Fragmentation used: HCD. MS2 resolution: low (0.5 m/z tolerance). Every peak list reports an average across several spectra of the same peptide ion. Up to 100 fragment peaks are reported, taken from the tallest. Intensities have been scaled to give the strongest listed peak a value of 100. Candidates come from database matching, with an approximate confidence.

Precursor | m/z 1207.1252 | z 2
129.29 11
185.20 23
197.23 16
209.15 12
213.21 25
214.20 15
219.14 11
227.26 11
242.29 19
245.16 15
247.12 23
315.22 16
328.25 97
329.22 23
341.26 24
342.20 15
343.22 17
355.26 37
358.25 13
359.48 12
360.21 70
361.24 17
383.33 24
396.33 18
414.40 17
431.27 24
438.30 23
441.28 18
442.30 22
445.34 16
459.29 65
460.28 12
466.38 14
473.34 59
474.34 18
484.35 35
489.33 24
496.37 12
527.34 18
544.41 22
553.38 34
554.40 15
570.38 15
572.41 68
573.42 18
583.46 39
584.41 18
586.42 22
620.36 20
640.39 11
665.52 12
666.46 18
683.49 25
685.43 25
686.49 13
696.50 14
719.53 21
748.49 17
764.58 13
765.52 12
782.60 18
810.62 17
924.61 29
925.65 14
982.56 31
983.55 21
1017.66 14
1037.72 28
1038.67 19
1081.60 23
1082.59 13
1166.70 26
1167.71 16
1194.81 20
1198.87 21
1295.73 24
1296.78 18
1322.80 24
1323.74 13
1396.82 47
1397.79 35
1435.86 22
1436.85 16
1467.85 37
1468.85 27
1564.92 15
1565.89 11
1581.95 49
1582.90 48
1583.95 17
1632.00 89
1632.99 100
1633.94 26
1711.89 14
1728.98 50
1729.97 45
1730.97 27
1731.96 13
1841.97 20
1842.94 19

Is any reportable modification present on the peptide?
Modifications to report: none.

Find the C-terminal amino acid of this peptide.
K (lysine).

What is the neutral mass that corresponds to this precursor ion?
Applying (m/z − 1.00728) × 2 yields 2412.236 Da.

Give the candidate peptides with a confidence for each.
VIDMLLFNATEELNNIVEHAK
Conf.: almost certain, 99%
Close rivals: none in contention

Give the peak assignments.
y3 355.26
y4 484.35
y5 583.46
y6 696.50
y7 810.62
y8 924.61
y9 1037.72
y10 1166.70
y11 1295.73
y12 1396.82
y13 1467.85
y14 1581.95
y15 1728.98
y16 1841.97
b2 213.21
b3 328.25
b4 459.29
b5 572.41
b6 685.43
b9 1017.66
y1-H2O 129.29
y4-H2O 466.38
y15-NH3 1711.89
b4-H2O 441.28
a2 185.20
a4 431.27
a5 544.41
b4 isotope 460.28
b5 isotope 573.42
y5 isotope 584.41
b6 isotope 686.49
y8 isotope 925.65
y9 isotope 1038.67
y10 isotope 1167.71
y11 isotope 1296.78
y12 isotope 1397.79
y13 isotope 1468.85
y14 isotope 1582.90
y15 isotope 1729.97
y16 isotope 1842.94